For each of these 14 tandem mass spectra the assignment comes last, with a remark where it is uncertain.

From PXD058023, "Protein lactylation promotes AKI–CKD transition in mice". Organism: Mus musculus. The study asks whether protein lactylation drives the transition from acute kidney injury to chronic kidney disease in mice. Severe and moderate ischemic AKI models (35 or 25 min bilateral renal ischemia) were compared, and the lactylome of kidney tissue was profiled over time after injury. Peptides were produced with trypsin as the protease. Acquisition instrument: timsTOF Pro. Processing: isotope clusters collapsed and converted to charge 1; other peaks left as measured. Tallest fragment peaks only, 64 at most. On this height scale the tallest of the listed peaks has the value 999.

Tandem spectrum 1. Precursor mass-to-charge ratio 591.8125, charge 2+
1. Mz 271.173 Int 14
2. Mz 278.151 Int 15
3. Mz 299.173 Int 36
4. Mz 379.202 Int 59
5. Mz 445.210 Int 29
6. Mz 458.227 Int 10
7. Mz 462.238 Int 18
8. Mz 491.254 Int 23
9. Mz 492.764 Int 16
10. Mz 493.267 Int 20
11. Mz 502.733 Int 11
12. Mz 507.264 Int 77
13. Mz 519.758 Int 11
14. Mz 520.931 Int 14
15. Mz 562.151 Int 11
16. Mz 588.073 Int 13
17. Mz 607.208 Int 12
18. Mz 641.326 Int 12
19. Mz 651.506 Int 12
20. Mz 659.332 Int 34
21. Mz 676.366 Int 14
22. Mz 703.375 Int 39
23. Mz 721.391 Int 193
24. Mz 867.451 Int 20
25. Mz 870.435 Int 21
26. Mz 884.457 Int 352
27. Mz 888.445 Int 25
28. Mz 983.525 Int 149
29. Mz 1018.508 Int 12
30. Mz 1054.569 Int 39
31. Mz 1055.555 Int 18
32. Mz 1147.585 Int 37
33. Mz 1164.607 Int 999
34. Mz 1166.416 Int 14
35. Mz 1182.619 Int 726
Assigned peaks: {"278.151": "y2 +MK", "379.202": "y3 +T", "507.264": "y4 +Q", "721.391": "y5 +K[hydroxyisobutyryl]", "884.457": "y6 +Y", "983.525": "y7 +V", "1054.569": "y8 +A", "299.173": "b3 +QAV", "462.238": "b4 +Y", "676.366": "b5 +K[hydroxyisobutyryl]", "703.375": "y5-H2O", "445.210": "b4-NH3", "659.332": "b5-NH3", "888.445": "b7-NH3", "1018.508": "b8-H2O", "271.173": "a3", "1182.619": "precursor"}
Candidates, best first:
1. QAVYK[hydroxyisobutyryl]QTMK	0.90

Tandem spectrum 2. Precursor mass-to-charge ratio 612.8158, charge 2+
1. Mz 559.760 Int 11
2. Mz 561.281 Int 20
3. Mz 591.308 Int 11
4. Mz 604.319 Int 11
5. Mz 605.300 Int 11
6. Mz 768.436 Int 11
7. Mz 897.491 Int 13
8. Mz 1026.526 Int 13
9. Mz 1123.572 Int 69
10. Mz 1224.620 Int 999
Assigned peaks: {"768.436": "y5", "897.491": "y6 +E", "1026.526": "y7 +E", "1123.572": "y8 +P", "1224.620": "precursor"}
Candidates, best first:
1. TPEEEK[hydroxyisobutyryl]LHR	0.35

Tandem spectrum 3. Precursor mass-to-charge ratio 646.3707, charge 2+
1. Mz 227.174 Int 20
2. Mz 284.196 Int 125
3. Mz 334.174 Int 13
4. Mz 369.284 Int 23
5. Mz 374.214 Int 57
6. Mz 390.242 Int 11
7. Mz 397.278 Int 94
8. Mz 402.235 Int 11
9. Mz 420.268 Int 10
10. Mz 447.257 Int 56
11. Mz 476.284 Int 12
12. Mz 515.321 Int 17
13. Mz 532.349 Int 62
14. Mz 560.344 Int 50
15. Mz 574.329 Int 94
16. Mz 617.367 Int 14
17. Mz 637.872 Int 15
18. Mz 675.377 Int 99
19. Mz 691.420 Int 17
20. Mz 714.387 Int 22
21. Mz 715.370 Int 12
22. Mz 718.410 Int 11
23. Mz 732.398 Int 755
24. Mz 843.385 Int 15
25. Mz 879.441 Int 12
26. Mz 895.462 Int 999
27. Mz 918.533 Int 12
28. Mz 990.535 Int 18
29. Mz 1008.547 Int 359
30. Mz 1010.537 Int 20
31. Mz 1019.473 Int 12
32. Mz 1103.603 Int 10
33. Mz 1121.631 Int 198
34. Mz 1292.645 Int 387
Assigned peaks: {"374.214": "y3 +AQR", "574.329": "y4 +K[Lactyl]", "675.377": "y5 +T", "732.398": "y6 +G", "895.462": "y7 +Y", "1008.547": "y8 +L", "1121.631": "y9 +L", "284.196": "b3 +GIL", "397.278": "b4 +L", "560.344": "b5 +Y", "617.367": "b6 +G", "718.410": "b7 +T", "918.533": "b8 +K[Lactyl]", "714.387": "y6-H2O", "715.370": "y6-NH3", "990.535": "y8-H2O", "369.284": "a4", "532.349": "a5", "227.174": "internal IL", "334.174": "internal LYG", "447.257": "internal LLYG"}
Candidates, best first:
1. GILLYGTK[Lactyl]AQR	0.90

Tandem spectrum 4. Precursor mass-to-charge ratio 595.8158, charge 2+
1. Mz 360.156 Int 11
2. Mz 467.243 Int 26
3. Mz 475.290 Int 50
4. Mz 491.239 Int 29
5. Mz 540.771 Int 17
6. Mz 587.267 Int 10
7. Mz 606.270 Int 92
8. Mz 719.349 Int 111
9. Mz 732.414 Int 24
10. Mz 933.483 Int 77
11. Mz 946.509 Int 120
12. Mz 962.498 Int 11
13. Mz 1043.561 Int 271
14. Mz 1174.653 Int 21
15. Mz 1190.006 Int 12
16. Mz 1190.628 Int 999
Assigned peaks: {"732.414": "y5", "946.509": "y7 +DV", "1043.561": "y8 +P", "360.156": "b3 +FPD", "1190.628": "precursor"}
Candidates, best first:
1. FPDVEK[hydroxyisobutyryl]LEK	0.70
2. FPDVEKLEK[hydroxyisobutyryl]	0.20

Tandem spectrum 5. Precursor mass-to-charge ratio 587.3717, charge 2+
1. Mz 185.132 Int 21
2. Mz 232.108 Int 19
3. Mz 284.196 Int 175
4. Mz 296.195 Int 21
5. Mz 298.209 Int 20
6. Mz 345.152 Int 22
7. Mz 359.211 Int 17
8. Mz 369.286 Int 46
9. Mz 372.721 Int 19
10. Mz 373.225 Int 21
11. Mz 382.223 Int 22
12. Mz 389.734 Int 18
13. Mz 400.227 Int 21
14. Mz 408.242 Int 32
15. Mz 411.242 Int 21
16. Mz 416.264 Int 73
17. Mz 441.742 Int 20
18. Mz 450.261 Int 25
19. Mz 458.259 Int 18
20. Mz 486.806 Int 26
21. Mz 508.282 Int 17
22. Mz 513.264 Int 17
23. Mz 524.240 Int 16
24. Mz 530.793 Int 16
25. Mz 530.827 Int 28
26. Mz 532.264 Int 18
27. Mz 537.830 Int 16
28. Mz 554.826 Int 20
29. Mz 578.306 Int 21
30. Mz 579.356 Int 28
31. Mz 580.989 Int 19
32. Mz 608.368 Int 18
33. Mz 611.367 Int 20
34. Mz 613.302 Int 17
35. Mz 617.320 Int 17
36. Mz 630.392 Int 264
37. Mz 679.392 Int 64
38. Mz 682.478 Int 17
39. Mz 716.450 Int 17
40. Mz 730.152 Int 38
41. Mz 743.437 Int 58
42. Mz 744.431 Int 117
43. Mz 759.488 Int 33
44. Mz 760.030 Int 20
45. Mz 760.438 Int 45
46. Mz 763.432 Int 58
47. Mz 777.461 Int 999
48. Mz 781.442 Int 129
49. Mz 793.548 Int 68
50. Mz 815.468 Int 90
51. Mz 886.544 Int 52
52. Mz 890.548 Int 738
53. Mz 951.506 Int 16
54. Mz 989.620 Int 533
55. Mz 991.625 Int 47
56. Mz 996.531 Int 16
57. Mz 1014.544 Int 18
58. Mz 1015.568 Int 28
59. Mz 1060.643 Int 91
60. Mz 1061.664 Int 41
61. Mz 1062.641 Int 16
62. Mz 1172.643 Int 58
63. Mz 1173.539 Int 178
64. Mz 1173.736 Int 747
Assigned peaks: {"416.264": "y3 +QLR", "630.392": "y4 +K[hydroxyisobutyryl]", "777.461": "y5 +F", "890.548": "y6 +I", "989.620": "y7 +V", "1060.643": "y8 +A", "530.827": "y8^2", "185.132": "b2 +IA", "284.196": "b3 +V", "886.544": "b7", "760.438": "y5-NH3", "486.806": "y7-NH3^2", "1173.736": "precursor"}
Candidates, best first:
1. IAVIFK[hydroxyisobutyryl]QLR	0.90

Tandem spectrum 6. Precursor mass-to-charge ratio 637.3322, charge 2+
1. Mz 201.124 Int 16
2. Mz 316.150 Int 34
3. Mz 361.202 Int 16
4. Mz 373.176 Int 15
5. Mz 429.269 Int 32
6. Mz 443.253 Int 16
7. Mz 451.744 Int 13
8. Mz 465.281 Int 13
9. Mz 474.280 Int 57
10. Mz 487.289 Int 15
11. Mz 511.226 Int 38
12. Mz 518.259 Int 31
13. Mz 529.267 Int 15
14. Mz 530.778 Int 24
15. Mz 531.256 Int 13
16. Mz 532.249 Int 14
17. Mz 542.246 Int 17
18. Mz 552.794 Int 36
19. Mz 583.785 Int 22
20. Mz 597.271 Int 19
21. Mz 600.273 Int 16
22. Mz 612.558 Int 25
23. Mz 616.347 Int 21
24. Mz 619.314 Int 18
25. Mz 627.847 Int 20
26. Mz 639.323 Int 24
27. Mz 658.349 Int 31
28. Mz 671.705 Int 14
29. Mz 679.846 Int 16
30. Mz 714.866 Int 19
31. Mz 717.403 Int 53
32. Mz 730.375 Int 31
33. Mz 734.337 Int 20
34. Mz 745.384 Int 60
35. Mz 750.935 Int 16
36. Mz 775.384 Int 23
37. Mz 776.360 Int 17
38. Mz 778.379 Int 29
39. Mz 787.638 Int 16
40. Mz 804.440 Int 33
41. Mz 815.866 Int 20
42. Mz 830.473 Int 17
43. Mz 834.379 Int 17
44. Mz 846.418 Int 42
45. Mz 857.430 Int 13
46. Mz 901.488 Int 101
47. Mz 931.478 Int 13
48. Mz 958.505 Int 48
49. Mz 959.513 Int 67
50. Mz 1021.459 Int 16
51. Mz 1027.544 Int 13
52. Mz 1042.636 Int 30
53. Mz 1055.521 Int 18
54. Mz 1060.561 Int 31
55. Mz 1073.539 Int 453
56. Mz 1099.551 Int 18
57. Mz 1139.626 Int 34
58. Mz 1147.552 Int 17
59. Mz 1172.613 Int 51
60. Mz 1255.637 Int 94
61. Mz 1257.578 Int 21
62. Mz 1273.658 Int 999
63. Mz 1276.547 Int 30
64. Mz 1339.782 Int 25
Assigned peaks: {"361.202": "y2 +WR", "474.280": "y3 +L", "717.403": "y5 +GK[Carboxymethyl]", "804.440": "y6 +S", "901.488": "y7 +P", "958.505": "y8 +G", "1073.539": "y9 +D", "1172.613": "y10 +V", "201.124": "b2 +TV", "316.150": "b3 +D", "373.176": "b4 +G", "1099.551": "b10", "1055.521": "y9-H2O", "1273.658": "precursor"}
Candidates, best first:
1. TVDGPSGK[Carboxymethyl]LWR	0.75

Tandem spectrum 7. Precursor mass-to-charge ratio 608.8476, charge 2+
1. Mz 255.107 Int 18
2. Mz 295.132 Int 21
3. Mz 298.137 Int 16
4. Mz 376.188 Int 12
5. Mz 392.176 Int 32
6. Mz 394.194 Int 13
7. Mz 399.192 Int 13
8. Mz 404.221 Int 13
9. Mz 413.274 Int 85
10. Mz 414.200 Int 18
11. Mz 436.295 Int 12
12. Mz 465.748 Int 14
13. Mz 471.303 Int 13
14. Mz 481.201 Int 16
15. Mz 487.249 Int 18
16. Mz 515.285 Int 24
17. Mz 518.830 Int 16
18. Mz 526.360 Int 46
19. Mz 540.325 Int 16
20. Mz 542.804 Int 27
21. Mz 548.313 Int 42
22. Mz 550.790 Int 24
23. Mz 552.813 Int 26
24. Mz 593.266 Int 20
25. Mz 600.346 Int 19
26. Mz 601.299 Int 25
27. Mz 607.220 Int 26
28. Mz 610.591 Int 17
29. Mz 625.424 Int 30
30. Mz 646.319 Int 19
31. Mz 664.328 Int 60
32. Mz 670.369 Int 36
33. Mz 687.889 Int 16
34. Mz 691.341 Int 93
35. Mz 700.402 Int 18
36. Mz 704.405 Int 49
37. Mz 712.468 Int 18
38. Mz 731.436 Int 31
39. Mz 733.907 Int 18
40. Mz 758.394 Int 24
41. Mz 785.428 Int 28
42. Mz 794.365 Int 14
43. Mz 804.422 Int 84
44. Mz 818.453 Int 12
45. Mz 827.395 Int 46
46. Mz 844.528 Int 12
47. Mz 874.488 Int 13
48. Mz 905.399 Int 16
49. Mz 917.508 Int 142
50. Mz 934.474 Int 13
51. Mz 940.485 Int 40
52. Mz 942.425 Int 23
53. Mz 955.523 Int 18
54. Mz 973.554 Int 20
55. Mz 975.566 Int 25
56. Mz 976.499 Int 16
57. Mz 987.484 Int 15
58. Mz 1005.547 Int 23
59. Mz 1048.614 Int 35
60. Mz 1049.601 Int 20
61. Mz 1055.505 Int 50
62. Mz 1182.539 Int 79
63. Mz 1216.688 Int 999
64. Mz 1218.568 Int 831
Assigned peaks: {"376.188": "y3 +NSR", "691.341": "y6 +VSE", "804.422": "y7 +L", "917.508": "y8 +L", "413.274": "b3 +IK[Carboxymethyl]L", "526.360": "b4 +L", "625.424": "b5 +V", "712.468": "b6 +S", "394.194": "y7-NH3^2", "600.346": "precursor-NH3^2", "1216.688": "precursor"}
Candidates, best first:
1. IK[Carboxymethyl]LLVSENSR	0.40

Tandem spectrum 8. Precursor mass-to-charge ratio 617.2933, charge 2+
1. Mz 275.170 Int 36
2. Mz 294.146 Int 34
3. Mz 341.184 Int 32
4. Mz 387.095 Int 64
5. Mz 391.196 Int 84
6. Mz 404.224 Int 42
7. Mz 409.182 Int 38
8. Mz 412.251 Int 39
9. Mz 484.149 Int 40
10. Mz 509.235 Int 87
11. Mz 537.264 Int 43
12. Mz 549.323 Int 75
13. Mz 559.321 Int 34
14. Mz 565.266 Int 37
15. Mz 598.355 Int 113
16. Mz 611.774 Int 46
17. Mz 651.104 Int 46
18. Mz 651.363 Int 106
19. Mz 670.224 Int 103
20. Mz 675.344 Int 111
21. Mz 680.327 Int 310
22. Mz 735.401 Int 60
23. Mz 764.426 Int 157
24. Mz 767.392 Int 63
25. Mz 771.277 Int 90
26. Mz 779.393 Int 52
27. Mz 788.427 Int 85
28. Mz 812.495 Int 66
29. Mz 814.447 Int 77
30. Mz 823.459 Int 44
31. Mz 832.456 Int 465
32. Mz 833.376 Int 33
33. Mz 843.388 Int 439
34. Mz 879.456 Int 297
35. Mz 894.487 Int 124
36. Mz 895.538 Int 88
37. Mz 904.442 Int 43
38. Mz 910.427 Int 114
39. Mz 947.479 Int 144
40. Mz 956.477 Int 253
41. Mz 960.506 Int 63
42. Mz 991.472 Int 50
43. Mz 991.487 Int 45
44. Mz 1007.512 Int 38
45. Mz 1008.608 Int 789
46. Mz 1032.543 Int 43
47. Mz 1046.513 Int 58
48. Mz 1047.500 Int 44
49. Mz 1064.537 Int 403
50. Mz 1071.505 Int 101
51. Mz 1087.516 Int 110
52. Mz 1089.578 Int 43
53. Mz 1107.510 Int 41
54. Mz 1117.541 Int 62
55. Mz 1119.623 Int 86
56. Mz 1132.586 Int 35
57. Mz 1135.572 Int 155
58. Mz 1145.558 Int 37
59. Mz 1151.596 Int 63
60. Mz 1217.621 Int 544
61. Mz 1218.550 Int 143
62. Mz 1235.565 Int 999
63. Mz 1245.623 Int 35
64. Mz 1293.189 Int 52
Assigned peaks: {"294.146": "y2 +M[Oxidation]K", "680.327": "y5 +GK[hydroxyisobutyryl]D", "843.388": "y6 +Y", "956.477": "y7 +L", "391.196": "b3 +YNL", "779.393": "y6-CH4SO"}
Candidates, best first:
1. YNLYGK[hydroxyisobutyryl]DM[Oxidation]K	0.40

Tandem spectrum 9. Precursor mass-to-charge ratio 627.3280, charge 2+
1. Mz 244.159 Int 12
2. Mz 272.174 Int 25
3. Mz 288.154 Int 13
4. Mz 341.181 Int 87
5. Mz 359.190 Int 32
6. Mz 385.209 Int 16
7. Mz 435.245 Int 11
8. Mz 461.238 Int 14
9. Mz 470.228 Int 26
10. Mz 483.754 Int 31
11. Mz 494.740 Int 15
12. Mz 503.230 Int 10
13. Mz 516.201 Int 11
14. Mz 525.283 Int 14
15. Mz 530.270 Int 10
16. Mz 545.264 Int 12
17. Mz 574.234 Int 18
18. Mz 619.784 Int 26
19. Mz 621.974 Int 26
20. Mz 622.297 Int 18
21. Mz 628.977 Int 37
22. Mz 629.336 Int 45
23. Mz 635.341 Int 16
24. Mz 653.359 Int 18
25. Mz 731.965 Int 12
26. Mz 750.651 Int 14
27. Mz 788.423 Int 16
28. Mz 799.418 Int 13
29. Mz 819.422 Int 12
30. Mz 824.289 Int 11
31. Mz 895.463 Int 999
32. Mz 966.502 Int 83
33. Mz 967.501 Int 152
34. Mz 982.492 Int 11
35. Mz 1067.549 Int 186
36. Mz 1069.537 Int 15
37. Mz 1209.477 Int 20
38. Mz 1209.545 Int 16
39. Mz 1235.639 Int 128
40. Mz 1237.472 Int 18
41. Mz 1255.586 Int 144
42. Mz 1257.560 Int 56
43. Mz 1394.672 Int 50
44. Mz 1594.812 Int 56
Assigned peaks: {"272.174": "y2 +PR", "895.463": "y6", "966.502": "y7 +A", "483.754": "y7^2", "1067.549": "y8 +T", "288.154": "b3 +SVT", "359.190": "b4 +A", "819.422": "b7 +PYK[Lactyl]", "982.492": "b8 +Y", "341.181": "b4-H2O", "461.238": "internal PYK[Lactyl]"}
Candidates, best first:
1. SVTAPYK[Lactyl]YPR	0.90

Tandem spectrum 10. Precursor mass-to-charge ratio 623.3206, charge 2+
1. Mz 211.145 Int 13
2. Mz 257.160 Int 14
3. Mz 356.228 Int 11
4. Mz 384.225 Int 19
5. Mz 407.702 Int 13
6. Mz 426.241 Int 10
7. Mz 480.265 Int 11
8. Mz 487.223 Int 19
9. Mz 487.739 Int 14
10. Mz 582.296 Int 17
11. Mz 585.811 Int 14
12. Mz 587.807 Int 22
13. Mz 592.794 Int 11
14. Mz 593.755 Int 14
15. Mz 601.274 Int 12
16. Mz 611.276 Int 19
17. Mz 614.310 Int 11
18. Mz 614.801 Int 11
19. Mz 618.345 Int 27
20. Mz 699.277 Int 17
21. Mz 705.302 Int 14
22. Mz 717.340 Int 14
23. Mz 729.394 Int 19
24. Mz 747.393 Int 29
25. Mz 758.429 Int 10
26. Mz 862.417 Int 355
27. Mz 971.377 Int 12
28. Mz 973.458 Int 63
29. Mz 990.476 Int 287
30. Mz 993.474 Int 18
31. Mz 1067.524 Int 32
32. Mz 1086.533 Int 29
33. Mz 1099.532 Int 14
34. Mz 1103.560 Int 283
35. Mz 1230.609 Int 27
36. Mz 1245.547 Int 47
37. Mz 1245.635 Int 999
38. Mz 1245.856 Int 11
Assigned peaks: {"618.345": "y4", "747.393": "y5 +E", "862.417": "y6 +D", "990.476": "y7 +Q", "1103.560": "y8 +L", "587.807": "y9^2 +A", "384.225": "b4", "1099.532": "b9", "257.160": "y2-H2O", "973.458": "y7-NH3", "487.223": "y7-NH3^2", "1086.533": "y8-NH3", "611.276": "b6-NH3", "356.228": "a4", "614.310": "precursor-H2O^2", "614.801": "precursor-NH3^2", "1245.635": "precursor"}
Candidates, best first:
1. AALQDEK[hydroxyisobutyryl]EQK	0.90

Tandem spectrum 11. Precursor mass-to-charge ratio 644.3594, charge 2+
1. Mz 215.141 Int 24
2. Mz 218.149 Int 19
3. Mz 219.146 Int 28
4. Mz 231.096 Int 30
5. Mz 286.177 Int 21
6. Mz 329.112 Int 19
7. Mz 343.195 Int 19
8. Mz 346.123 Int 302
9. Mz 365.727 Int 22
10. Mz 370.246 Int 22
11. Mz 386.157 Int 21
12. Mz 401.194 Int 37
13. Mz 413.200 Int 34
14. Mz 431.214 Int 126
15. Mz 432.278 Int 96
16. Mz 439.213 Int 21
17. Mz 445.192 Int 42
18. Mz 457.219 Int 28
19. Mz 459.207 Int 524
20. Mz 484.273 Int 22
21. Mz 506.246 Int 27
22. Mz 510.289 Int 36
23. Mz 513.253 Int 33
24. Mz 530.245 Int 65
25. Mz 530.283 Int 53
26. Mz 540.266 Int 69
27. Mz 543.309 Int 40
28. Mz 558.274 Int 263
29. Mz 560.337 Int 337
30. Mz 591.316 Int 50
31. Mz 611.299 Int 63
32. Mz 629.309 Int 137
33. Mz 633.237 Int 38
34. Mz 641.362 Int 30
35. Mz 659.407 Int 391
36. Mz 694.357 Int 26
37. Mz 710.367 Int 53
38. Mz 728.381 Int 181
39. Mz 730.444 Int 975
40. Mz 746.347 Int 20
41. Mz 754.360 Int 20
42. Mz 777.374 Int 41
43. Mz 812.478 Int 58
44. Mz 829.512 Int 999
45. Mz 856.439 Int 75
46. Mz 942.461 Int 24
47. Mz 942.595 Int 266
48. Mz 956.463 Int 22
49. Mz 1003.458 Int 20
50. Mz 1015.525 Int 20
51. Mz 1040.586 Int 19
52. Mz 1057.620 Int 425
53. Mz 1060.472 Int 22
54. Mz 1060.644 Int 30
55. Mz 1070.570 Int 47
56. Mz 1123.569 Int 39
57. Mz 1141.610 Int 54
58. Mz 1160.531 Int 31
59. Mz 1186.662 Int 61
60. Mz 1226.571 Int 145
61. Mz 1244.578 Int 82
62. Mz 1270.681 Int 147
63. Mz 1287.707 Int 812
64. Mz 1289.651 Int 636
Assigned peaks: {"218.149": "y2 +AK", "432.278": "y3 +K[hydroxyisobutyryl]", "560.337": "y4 +Q", "659.407": "y5 +V", "730.444": "y6 +A", "365.727": "y6^2", "829.512": "y7 +V", "942.595": "y8 +I", "1057.620": "y9 +D", "1186.662": "y10 +E", "231.096": "b2 +TE", "346.123": "b3 +D", "459.207": "b4 +I", "558.274": "b5 +V", "629.309": "b6 +A", "728.381": "b7 +V", "856.439": "b8 +Q", "1070.570": "b9 +K[hydroxyisobutyryl]", "1141.610": "b10 +A", "543.309": "y4-NH3", "812.478": "y7-NH3", "1040.586": "y9-NH3", "540.266": "b5-H2O", "611.299": "b6-H2O", "710.367": "b7-H2O", "431.214": "a4", "530.283": "a5", "1287.707": "precursor", "286.177": "internal K[hydroxyisobutyryl]A", "343.195": "internal QK[hydroxyisobutyryl]"}
Candidates, best first:
1. TEDIVAVQK[hydroxyisobutyryl]AK	0.90

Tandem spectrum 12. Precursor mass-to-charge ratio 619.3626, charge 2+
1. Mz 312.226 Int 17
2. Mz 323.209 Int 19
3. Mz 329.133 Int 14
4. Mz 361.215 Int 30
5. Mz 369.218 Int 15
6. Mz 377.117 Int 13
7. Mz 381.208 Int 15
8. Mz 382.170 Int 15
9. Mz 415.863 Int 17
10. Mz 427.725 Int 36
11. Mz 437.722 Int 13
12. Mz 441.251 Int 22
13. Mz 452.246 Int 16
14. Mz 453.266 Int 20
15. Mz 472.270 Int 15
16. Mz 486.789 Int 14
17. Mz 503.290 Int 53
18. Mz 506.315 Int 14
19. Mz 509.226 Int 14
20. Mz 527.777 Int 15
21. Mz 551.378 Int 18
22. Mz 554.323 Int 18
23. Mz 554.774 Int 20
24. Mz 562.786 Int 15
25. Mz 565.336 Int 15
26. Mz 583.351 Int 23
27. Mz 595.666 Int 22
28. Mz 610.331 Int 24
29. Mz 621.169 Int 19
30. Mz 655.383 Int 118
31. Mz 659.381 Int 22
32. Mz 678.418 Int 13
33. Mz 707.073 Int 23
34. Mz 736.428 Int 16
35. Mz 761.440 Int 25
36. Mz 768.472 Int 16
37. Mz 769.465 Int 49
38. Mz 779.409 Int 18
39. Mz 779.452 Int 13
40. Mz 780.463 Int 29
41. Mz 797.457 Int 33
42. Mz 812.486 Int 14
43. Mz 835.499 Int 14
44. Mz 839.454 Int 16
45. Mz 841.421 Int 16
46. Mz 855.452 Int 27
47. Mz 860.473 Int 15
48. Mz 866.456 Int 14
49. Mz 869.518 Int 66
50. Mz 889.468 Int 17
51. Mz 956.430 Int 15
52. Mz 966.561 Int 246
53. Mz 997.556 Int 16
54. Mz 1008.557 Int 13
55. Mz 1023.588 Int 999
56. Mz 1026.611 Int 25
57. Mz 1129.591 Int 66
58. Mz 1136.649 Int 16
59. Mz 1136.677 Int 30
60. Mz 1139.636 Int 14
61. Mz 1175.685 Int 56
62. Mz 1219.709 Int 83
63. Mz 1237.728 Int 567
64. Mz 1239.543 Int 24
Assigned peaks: {"441.251": "y3 +FFK", "655.383": "y4 +K[hydroxyisobutyryl]", "768.472": "y5 +I", "869.518": "y6 +T", "966.561": "y7 +P", "1023.588": "y8 +G", "1136.677": "y9 +L", "369.218": "b4", "583.351": "b6 +TI", "503.290": "y8-H2O^2", "452.246": "b5-H2O", "565.336": "b6-H2O", "779.452": "b7-H2O", "780.463": "b7-NH3", "1237.728": "precursor"}
Candidates, best first:
1. TLGPTIK[hydroxyisobutyryl]FFK	0.85

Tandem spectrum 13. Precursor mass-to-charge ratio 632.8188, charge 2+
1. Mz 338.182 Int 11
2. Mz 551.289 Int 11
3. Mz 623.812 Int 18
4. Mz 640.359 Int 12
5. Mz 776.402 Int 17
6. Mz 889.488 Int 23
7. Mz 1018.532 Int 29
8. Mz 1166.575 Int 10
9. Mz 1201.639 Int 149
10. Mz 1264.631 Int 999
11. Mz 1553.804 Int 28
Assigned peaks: {"338.182": "y2 +YR", "776.402": "y5 +HK[hydroxyisobutyryl]S", "889.488": "y6 +L", "1018.532": "y7 +E", "623.812": "precursor-H2O^2", "1264.631": "precursor"}
Candidates, best first:
1. VM[Oxidation]ELHK[hydroxyisobutyryl]SYR	0.35

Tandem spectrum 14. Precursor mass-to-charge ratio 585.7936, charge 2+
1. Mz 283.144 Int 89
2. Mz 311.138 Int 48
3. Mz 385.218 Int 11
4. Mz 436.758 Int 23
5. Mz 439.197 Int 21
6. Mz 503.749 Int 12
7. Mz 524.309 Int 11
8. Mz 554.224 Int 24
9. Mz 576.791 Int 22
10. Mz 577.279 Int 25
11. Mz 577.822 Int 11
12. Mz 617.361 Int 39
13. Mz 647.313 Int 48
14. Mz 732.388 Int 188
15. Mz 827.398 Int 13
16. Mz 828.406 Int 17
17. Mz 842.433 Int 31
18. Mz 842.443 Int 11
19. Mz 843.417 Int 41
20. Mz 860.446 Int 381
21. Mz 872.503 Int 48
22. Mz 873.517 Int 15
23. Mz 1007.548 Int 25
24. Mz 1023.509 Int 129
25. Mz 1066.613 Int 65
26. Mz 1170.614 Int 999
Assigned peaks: {"617.361": "y4", "732.388": "y5 +D", "860.446": "y6 +Q", "1023.509": "y7 +Y", "311.138": "b2 +FY", "439.197": "b3 +Q", "554.224": "b4 +D", "842.433": "y6-H2O", "843.417": "y6-NH3", "503.749": "y7-NH3^2", "283.144": "a2", "576.791": "precursor-H2O^2", "577.279": "precursor-NH3^2"}
Candidates, best first:
1. FYQDLK[hydroxyisobutyryl]DR	0.90